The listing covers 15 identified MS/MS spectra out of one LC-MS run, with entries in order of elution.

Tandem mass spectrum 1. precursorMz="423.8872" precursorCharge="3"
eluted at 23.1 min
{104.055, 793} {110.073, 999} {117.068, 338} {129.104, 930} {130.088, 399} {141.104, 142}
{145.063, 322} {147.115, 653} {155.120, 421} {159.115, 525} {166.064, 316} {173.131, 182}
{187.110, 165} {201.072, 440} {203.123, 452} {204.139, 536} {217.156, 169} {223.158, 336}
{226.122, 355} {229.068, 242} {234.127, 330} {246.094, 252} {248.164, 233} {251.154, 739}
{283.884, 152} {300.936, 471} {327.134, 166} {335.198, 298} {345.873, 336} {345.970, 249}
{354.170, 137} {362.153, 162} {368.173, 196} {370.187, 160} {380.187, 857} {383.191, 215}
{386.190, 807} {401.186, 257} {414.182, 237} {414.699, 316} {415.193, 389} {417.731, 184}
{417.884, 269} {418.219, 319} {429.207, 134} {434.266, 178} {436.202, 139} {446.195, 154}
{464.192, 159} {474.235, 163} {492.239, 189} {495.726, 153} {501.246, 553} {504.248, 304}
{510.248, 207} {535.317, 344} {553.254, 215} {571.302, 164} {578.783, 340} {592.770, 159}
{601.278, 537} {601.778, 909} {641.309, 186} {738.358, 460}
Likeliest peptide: LHEMSHTVSTK [99%]
Neutral mass: 1268.640 Da; Residues whose order the peaks leave open: E3-H6
Assignments: 104.055 is imm M | 110.073 is imm H | 129.104 is y1-H2O | 130.088 is y1-NH3 | 147.115 is y1 | 223.158 is a2 | 248.164 is y2 | 251.154 is b2 | 335.198 is y3 | 368.173 is b6²⁺ | 386.190 is y10³⁺ | 417.884 is p-H2O³⁺ | 418.219 is p-H2O³⁺ iso1 | 434.266 is y4 | 501.246 is y9-H2O²⁺ | 510.248 is y9²⁺ | 535.317 is y5 | 578.783 is y10²⁺

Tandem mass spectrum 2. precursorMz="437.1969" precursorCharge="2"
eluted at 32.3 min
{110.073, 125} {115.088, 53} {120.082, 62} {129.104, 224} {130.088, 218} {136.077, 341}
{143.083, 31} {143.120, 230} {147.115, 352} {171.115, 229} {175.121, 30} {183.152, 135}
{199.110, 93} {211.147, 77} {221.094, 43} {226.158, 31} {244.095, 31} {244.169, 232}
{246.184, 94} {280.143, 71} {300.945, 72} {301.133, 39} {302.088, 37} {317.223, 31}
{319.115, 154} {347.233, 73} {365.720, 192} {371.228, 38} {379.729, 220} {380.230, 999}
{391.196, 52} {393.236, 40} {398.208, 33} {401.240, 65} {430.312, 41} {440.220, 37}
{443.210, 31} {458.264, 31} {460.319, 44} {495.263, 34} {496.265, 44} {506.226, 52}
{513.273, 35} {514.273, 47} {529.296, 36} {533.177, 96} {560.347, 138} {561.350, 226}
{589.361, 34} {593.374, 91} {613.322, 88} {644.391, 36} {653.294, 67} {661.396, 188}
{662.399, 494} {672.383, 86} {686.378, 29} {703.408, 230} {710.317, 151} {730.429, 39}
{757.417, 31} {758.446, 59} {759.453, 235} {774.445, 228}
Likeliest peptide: YGFDSER [90%]
Neutral mass: 872.379 Da; Residues whose order the peaks leave open: S5-E6
Assignments: 120.082 is imm F | 136.077 is imm Y | 175.121 is y1 | 221.094 is b2 | 391.196 is y3 | 506.226 is y4 | 653.294 is y5 | 710.317 is y6
Likely also present: AAHYLGIK (2+, m/z 436.76): 143.083 is b2 | 147.115 is y1 | 280.143 is b3 | 317.223 is y3 | 443.210 is b4 | 593.374 is y5 | 730.429 is y6

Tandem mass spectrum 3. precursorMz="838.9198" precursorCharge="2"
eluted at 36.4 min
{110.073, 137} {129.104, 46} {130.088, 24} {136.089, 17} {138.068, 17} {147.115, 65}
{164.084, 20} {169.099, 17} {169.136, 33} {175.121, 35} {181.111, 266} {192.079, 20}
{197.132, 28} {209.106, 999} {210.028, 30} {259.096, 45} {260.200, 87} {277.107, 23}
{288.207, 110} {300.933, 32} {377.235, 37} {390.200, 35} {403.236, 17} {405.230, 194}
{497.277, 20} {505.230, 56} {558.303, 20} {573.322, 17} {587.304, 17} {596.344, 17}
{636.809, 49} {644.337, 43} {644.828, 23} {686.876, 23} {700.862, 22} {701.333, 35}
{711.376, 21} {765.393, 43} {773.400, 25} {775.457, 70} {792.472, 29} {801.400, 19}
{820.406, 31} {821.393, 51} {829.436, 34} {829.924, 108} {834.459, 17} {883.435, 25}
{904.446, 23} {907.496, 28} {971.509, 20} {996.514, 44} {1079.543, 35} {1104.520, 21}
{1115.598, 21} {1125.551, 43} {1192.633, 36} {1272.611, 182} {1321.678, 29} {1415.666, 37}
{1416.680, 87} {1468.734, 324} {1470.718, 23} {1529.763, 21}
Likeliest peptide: HAPVPAAEKVDGDIEE [90%]
Neutral mass: 1675.825 Da; Residues whose order the peaks leave open: H1-A2, P3-V4, P5-A6, A7-E8, K9-D11, G12-I14
Assignments: 110.073 is imm H | 169.099 is AP internal | 169.136 is PV-CO internal | 181.111 is a2 | 197.132 is PV internal | 209.106 is b2 | 259.096 is y2-H2O | 277.107 is y2 | 377.235 is a4 | 405.230 is b4 | 497.277 is PAAEK internal | 558.303 is b11²⁺ | 573.322 is b6 | 596.344 is PAAEKV internal | 636.809 is y12²⁺ | 765.393 is b15²⁺ | 773.400 is b8 | 1104.520 is y10 | 1115.598 is b11 | 1272.611 is y12 | 1468.734 is y14

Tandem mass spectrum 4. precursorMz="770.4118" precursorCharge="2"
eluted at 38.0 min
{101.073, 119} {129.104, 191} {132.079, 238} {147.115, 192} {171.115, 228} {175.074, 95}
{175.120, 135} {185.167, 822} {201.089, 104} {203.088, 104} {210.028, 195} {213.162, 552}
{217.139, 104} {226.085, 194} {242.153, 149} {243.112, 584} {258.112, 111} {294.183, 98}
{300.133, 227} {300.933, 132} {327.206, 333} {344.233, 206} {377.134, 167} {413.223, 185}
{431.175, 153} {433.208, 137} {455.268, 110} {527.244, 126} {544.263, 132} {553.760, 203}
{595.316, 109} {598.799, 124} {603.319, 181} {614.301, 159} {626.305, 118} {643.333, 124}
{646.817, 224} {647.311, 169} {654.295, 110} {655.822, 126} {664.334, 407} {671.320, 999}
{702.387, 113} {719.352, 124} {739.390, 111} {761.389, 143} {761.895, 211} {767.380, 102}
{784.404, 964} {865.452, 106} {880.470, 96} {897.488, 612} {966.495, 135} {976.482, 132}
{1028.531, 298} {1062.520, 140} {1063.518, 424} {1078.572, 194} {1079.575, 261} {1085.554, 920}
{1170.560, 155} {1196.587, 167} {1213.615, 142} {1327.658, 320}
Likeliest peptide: LVNQGMILGSNHEK [99%]
Neutral mass: 1538.809 Da; Residues whose order the peaks leave open: L1-V2, S10-N11, H12-E13
Assignments: 101.073 is imm Q | 129.104 is y1-H2O | 147.115 is y1 | 185.167 is a2 | 213.162 is b2 | 243.112 is NQ internal | 300.133 is NQG internal | 327.206 is b3 | 413.223 is y3 | 431.175 is NQGM internal | 455.268 is b4 | 598.799 is y11-NH3²⁺ | 614.301 is y5 | 626.305 is b6-NH3 | 643.333 is b6 | 654.295 is y6-NH3 | 655.822 is y12-NH3²⁺ | 664.334 is y12²⁺ | 671.320 is y6 | 739.390 is b7-NH3 | 761.895 is p-NH3²⁺ | 767.380 is y7-NH3 | 784.404 is y7 | 880.470 is y8-NH3 | 897.488 is y8 | 1028.531 is y9 | 1085.554 is y10 | 1196.587 is y11-NH3 | 1213.615 is y11 | 1327.658 is y12
Likely also present: VAAEGM[Oxidation]TYVAVDGNK (2+, m/z 770.88): 171.115 is b2 | 242.153 is b3 | 433.208 is y4 | 603.319 is y6 | 702.387 is y7 | 865.452 is y8 | 966.495 is y9 | 1170.560 is y11

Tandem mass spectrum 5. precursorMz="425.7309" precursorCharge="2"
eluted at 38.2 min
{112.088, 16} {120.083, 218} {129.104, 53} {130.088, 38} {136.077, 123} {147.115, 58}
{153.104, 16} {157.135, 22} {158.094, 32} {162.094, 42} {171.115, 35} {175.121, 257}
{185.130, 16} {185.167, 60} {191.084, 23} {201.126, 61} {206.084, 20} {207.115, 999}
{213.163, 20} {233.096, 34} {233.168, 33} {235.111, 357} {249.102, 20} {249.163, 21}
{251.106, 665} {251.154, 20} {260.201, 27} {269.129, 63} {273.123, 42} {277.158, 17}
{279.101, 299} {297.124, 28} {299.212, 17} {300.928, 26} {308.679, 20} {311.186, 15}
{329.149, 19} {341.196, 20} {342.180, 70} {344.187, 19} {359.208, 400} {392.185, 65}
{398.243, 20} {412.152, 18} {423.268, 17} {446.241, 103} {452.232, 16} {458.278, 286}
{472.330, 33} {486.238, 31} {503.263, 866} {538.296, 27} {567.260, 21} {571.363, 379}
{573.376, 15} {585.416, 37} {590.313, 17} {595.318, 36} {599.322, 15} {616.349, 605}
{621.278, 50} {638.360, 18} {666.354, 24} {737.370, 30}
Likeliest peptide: SFIGGVDR [95%]
Neutral mass: 849.447 Da; Residues whose order the peaks leave open: S1-F2, G5-D7
Assignments: 112.088 is imm R-NH3 | 120.083 is imm F | 158.094 is y1-NH3 | 171.115 is IG internal | 175.121 is y1 | 207.115 is a2 | 235.111 is b2 | 273.123 is y2-NH3 | 308.679 is y6²⁺ | 329.149 is GGVD internal | 446.241 is y4 | 486.238 is y5-NH3 | 503.263 is y5 | 599.322 is y6-NH3 | 616.349 is y6

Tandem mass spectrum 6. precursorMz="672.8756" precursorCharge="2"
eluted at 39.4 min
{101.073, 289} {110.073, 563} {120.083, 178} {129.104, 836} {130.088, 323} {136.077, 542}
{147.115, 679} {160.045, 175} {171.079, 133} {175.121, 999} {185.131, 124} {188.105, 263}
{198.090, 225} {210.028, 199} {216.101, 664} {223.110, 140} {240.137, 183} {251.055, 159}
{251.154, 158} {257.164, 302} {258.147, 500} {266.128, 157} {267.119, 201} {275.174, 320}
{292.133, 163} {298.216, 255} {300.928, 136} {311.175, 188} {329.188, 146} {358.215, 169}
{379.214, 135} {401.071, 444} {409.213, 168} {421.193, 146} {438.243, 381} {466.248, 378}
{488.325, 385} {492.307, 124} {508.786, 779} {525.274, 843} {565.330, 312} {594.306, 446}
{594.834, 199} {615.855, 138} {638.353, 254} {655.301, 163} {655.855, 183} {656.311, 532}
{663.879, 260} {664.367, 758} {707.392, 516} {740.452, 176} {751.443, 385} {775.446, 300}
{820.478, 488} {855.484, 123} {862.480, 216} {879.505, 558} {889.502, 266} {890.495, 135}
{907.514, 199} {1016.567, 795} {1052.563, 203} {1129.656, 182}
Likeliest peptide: NTLHQLISYQK [99%]
Neutral mass: 1343.737 Da; Residues whose order the peaks leave open: none
Assignments: 101.073 is imm Q | 110.073 is imm H | 129.104 is y1-H2O | 130.088 is y1-NH3 | 136.077 is imm Y | 147.115 is y1 | 188.105 is a2 | 198.090 is b2-H2O | 216.101 is b2 | 251.154 is LH internal | 257.164 is y2-H2O | 258.147 is y2-NH3 | 266.128 is HQ internal | 275.174 is y2 | 292.133 is YQ internal | 311.175 is b3-H2O | 329.188 is b3 | 379.214 is LHQ internal | 438.243 is y3 | 466.248 is b4 | 508.786 is y8²⁺ | 525.274 is y4 | 565.330 is y9²⁺ | 594.306 is b5 | 615.855 is y10²⁺ | 638.353 is y5 | 664.367 is p-NH3²⁺ | 707.392 is b6 | 751.443 is y6 | 820.478 is b7 | 862.480 is y7-NH3 | 879.505 is y7 | 889.502 is b8-H2O | 907.514 is b8 | 1016.567 is y8 | 1052.563 is b9-H2O | 1129.656 is y9

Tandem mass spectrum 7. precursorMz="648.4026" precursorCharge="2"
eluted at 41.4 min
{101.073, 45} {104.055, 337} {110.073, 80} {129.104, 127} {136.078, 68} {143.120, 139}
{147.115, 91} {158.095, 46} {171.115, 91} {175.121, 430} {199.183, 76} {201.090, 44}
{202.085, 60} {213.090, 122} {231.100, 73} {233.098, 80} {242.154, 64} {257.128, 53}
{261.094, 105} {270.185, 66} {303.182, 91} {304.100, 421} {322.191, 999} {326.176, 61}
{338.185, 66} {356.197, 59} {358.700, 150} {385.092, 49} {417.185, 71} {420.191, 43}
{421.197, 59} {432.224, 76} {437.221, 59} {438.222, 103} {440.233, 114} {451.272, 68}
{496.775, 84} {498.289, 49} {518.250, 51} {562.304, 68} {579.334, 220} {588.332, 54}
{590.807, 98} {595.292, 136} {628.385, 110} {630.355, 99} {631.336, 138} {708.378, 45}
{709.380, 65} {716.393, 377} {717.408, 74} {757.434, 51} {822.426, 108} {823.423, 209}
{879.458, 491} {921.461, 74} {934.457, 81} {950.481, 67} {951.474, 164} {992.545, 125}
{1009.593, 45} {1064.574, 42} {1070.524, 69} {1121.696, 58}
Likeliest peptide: GIVLREPSVVAR [90%]
Neutral mass: 1294.791 Da; Residues whose order the peaks leave open: G1-I2, L4-R5, P7-A11
Assignments: 143.120 is a2 | 158.095 is y1-NH3 | 171.115 is b2 | 175.121 is y1 | 270.185 is b3 | 628.385 is y6 | 757.434 is y7 | 1009.593 is y9-NH3
Likely also present: ETIQNLYEQR (2+, m/z 647.34): 231.100 is b2 | 303.182 is y2 | 432.224 is y3 | 595.292 is y4 | 708.378 is y5 | 822.426 is y6 | 950.481 is y7

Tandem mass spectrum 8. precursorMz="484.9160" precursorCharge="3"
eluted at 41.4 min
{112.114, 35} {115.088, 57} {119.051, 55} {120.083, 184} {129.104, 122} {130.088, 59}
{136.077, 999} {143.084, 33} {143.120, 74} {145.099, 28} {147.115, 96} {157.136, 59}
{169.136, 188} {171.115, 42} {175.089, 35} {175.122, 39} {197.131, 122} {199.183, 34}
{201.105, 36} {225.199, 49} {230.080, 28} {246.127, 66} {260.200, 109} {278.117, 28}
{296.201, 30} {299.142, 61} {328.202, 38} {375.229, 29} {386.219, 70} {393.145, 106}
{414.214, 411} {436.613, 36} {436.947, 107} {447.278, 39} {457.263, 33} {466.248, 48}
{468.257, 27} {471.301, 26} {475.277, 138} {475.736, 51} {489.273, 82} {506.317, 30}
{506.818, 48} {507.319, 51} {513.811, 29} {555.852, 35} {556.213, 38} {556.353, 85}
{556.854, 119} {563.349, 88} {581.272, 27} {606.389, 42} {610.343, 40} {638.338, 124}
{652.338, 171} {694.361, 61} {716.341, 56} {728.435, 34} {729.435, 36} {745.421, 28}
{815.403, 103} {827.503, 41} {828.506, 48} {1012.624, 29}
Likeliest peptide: KAGAFYYYNDIK [99%]
Neutral mass: 1451.726 Da; Residues whose order the peaks leave open: K1-A4
Assignments: 120.083 is imm F | 129.104 is y1-H2O | 130.088 is y1-NH3 | 136.077 is imm Y | 147.115 is y1 | 260.200 is y2 | 328.202 is b4 | 375.229 is y3 | 393.145 is YND internal | 447.278 is a5 | 457.263 is b5-H2O | 475.277 is b5 | 489.273 is y4 | 556.213 is YYND internal | 610.343 is a6 | 638.338 is b6 | 652.338 is y5 | 815.403 is y6

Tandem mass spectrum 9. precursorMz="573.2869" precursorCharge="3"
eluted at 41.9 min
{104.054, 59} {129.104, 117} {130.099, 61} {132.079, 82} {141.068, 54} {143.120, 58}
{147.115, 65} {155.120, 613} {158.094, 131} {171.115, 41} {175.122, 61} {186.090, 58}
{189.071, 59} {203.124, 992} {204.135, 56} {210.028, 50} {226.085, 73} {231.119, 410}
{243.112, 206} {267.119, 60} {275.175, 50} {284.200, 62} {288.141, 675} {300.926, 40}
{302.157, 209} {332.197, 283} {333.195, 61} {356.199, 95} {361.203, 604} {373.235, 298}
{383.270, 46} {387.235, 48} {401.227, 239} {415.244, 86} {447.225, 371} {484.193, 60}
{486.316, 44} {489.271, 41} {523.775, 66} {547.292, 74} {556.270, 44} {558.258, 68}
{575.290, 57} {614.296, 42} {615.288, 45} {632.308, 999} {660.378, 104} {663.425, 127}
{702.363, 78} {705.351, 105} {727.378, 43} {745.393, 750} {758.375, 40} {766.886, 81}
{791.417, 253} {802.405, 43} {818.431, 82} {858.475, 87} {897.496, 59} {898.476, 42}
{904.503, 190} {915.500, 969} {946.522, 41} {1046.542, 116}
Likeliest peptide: NAEDDVQKLTDDNIK [90%]
Neutral mass: 1716.839 Da; Residues whose order the peaks leave open: D4-Q7, T10-D11, D12-I14
Assignments: 129.104 is y1-H2O | 147.115 is y1 | 158.094 is a2 | 186.090 is b2 | 489.271 is y4 | 615.288 is b11²⁺ | 702.363 is y12²⁺ | 705.351 is y6 | 758.375 is y13-NH3²⁺ | 766.886 is y13²⁺ | 802.405 is y14²⁺ | 818.431 is y7 | 946.522 is y8

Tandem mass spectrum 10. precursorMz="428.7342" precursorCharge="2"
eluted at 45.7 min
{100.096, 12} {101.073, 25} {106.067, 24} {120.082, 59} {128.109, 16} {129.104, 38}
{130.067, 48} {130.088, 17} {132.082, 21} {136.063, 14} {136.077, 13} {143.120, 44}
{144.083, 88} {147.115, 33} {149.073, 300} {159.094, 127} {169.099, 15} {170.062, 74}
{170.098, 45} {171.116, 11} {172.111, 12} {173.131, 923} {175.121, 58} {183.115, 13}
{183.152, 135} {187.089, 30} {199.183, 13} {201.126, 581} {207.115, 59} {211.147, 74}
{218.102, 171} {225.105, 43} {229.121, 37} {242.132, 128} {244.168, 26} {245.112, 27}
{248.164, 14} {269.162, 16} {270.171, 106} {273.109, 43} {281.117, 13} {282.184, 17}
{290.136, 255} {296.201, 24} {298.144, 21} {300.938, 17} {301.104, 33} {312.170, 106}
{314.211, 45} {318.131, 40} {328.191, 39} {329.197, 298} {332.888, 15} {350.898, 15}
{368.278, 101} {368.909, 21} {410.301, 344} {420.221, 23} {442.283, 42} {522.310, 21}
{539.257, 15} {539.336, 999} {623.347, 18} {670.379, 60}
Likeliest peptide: WMPLPGR [99%]
Neutral mass: 855.454 Da; Residues whose order the peaks leave open: P5-G6
Assignments: 159.094 is imm W | 175.121 is y1 | 270.171 is y5²⁺ | 290.136 is a2 | 312.170 is y3-NH3 | 318.131 is b2 | 329.197 is y3 | 420.221 is p-NH3²⁺ | 442.283 is y4 | 522.310 is y5-NH3 | 539.336 is y5 | 670.379 is y6

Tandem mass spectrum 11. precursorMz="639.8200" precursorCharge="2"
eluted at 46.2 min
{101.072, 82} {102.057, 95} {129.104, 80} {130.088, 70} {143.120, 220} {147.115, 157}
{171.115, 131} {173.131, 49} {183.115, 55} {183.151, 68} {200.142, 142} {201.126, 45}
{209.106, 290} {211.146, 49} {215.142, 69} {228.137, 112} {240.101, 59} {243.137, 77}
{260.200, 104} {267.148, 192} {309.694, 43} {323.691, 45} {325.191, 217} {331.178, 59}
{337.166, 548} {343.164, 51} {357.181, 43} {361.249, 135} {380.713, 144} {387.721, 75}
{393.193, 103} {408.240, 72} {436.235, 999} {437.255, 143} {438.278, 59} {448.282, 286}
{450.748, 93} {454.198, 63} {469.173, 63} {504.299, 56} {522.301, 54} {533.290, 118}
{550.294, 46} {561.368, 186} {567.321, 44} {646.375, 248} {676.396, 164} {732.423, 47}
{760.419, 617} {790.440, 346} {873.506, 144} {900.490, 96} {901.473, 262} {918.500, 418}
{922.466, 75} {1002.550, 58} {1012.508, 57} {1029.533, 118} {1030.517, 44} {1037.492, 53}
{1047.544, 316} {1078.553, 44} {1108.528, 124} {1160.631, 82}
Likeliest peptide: AVADEDFEAALK [90%]
Neutral mass: 1277.625 Da; Residues whose order the peaks leave open: A1-V2, E5-A10
Assignments: 102.057 is imm E | 129.104 is y1-H2O | 130.088 is y1-NH3 | 143.120 is a2 | 147.115 is y1 | 171.115 is b2 | 260.200 is y2 | 357.181 is b4 | 922.466 is y8 | 1037.492 is y9 | 1108.528 is y10
Likely also present: AHQVPLNLEQNDLSTLK (3+, m/z 640.68): 209.106 is b2 | 337.166 is b3 | 361.249 is y3 | 436.235 is b4 | 448.282 is y4 | 533.290 is b5 | 561.368 is y5 | 646.375 is b6 | 676.396 is y6 | 760.419 is b7 | 790.440 is y7 | 873.506 is b8 | 918.500 is y8 | 1002.550 is b9 | 1047.544 is y9 | 1160.631 is y10

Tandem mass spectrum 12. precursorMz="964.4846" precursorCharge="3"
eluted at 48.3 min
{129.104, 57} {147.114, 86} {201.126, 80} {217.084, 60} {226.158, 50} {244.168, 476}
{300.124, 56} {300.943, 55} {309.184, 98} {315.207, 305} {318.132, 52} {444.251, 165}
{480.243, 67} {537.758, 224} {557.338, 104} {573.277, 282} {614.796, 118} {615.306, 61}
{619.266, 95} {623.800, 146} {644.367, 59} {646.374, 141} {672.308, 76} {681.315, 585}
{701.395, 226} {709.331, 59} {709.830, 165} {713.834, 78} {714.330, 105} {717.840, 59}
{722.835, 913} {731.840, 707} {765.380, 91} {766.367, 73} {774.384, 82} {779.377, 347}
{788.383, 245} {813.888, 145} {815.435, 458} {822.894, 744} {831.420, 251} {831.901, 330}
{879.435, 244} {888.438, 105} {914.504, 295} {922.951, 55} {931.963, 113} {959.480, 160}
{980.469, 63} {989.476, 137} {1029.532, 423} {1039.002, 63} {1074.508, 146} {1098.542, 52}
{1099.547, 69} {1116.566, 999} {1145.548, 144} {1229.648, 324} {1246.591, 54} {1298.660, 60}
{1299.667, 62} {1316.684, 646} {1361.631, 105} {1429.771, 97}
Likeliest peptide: TQDHHIVQDATDTLSLSDVNGSIEAPK [99%]
Neutral mass: 2890.432 Da; Residues whose order the peaks leave open: T1-H5, I6-V7
Assignments: 129.104 is y1-H2O | 147.114 is y1 | 201.126 is LS internal | 217.084 is TD internal | 226.158 is y2-H2O | 244.168 is y2 | 300.124 is TDT-H2O internal | 315.207 is y3 | 318.132 is TDT internal | 444.251 is y4 | 480.243 is b8²⁺ | 537.758 is b9²⁺ | 557.338 is y5 | 573.277 is b10²⁺ | 614.796 is b11-H2O²⁺ | 619.266 is b5 | 623.800 is b11²⁺ | 644.367 is y6 | 672.308 is b12-H2O²⁺ | 681.315 is b12²⁺ | 701.395 is y7 | 722.835 is b13-H2O²⁺ | 731.840 is b13²⁺ | 779.377 is b14-H2O²⁺ | 788.383 is b14²⁺ | 815.435 is y8 | 822.894 is b15-H2O²⁺ | 831.420 is b7 | 831.901 is b15²⁺ | 879.435 is b16-H2O²⁺ | 888.438 is b16²⁺ | 914.504 is y9 | 922.951 is b17-H2O²⁺ | 931.963 is b17²⁺ | 959.480 is b8 | 980.469 is b18-H2O²⁺ | 989.476 is b18²⁺ | 1029.532 is y10 | 1039.002 is b19²⁺ | 1074.508 is b9 | 1099.547 is y11-NH3 | 1116.566 is y11 | 1145.548 is b10 | 1229.648 is y12 | 1246.591 is b11 | 1299.667 is y13-NH3 | 1316.684 is y13 | 1361.631 is b12 | 1429.771 is y14

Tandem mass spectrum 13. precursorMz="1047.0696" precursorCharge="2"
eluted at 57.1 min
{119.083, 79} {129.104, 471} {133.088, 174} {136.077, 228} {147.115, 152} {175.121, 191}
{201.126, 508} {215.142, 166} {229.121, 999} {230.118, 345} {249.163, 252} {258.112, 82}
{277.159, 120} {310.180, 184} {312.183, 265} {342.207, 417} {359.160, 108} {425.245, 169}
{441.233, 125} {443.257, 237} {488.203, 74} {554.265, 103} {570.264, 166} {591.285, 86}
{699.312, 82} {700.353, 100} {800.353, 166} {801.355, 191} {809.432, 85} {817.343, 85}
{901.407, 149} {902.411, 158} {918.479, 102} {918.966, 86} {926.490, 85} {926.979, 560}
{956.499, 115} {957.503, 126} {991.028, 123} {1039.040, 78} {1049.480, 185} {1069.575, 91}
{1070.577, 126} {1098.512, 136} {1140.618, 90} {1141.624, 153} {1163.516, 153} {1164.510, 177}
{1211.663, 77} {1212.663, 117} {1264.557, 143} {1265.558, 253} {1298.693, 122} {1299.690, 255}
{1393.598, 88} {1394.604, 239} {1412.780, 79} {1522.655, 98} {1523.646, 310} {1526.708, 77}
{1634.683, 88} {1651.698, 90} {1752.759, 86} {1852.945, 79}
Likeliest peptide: IKPDNNLSAALFTQYLER [90%]
Neutral mass: 2092.125 Da; Residues whose order the peaks leave open: I1-K2, P3-L7, T13-E17
Assignments: 136.077 is imm Y | 175.121 is y1 | 809.432 is y6 | 926.490 is y16²⁺ | 956.499 is y7 | 957.503 is y7 iso1 | 1069.575 is y8 | 1140.618 is y9 | 1211.663 is y10 | 1298.693 is y11
Likely also present: DLLTQEETDFTTEEMYK (2+, m/z 1046.98): 147.115 is y1 | 229.121 is b2 | 310.180 is y2 | 342.207 is b3 | 443.257 is b4 | 570.264 is y4 | 699.312 is y5 | 901.407 is y7 | 1163.516 is y9 | 1264.557 is y10 | 1393.598 is y11 | 1522.655 is y12

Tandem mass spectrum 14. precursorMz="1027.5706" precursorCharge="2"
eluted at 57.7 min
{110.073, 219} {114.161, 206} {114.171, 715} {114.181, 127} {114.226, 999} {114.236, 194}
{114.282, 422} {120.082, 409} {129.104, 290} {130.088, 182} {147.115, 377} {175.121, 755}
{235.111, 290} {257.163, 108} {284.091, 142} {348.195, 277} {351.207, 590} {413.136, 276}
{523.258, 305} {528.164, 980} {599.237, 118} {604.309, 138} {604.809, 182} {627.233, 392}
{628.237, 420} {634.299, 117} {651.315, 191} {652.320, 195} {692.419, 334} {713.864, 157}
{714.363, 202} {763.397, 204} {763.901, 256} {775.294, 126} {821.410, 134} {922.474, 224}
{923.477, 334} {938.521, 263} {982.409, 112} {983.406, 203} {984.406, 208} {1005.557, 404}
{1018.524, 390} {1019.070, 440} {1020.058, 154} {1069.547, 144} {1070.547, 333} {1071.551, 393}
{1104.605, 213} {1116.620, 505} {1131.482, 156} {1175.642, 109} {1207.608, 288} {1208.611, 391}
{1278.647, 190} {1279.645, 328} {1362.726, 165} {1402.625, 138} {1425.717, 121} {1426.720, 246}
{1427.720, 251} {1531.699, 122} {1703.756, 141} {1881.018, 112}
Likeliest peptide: AYLFSSLRPTPELSFAVR [90%]
Neutral mass: 2053.127 Da; Residues whose order the peaks leave open: A1-Y2, F4-R8, P9-E12, L13-V17
Assignments: 120.082 is imm F | 175.121 is y1 | 235.111 is b2 | 257.163 is y2-NH3 | 348.195 is b3 | 692.419 is y6 | 938.521 is b8 | 1116.620 is y10 | 1362.726 is b12

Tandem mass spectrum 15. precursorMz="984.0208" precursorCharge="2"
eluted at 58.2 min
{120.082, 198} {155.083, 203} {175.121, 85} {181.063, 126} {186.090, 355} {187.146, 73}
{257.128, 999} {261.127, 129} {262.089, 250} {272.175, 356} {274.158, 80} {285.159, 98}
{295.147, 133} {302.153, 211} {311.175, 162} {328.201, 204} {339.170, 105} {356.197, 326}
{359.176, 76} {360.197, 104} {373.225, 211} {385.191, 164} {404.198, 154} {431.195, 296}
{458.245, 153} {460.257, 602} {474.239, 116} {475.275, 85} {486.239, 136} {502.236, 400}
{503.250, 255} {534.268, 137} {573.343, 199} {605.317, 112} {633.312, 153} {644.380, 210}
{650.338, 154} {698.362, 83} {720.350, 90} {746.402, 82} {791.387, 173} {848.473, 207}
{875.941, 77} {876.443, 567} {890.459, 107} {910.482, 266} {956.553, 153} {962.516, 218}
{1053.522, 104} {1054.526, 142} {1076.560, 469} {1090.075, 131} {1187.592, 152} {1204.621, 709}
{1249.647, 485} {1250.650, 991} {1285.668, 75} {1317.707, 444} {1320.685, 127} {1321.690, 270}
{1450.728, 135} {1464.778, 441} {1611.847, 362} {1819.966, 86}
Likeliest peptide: ANAVFFIQNNGFAISTPR [98%]
Neutral mass: 1966.027 Da; Residues whose order the peaks leave open: A1-N2, G11-F12
Assignments: 120.082 is imm F | 175.121 is y1 | 186.090 is b2 | 257.128 is b3 | 272.175 is y2 | 285.159 is NAV internal | 295.147 is FF internal | 328.201 is a4 | 339.170 is b4-NH3 | 356.197 is b4 | 373.225 is y3 | 460.257 is y4 | 486.239 is b5-NH3 | 573.343 is y5 | 633.312 is b6-NH3 | 644.380 is y6 | 650.338 is b6 | 746.402 is b7-NH3 | 848.473 is y8 | 962.516 is y9 | 1076.560 is y10 | 1187.592 is y11-NH3 | 1204.621 is y11 | 1317.707 is y12 | 1464.778 is y13 | 1611.847 is y14

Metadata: Experimental condition: material: bacterial cells; medium: meat simulation medium; time: exponential growth phase. Proteolytic enzyme: trypsin. Tandem mass spectra were obtained on Q Exactive HF-X by means of HCD fragmentation.